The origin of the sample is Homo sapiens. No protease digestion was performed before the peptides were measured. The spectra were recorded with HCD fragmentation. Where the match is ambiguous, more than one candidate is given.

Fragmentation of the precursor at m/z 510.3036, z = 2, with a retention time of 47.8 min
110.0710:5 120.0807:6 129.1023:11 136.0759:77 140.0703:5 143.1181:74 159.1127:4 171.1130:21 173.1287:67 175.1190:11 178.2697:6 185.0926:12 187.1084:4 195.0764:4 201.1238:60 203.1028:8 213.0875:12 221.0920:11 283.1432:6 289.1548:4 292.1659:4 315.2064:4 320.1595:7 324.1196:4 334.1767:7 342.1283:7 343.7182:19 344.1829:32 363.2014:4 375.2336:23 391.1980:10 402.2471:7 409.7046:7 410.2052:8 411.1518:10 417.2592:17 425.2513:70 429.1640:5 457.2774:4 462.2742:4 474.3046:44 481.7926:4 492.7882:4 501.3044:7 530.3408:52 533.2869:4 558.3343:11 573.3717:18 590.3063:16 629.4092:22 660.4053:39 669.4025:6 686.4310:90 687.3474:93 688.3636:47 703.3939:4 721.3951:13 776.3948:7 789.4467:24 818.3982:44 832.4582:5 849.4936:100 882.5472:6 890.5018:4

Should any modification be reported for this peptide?
No, nothing to report.

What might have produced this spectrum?
GIYGVLNRK
ID confidence: 99%

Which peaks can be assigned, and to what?
417.2592 y3
530.3408 y4
629.4092 y5
315.2064 y5^2+
686.4310 y6
343.7182 y6^2+
849.4936 y7
425.2513 y7^2+
481.7926 y8^2+
171.1130 b2
334.1767 b3
391.1980 b4
129.1023 y1-H2O
669.4025 y6-NH3
143.1181 a2
363.2014 a4
221.0920 int. YG
320.1595 int. YGV
136.0759 immonium Y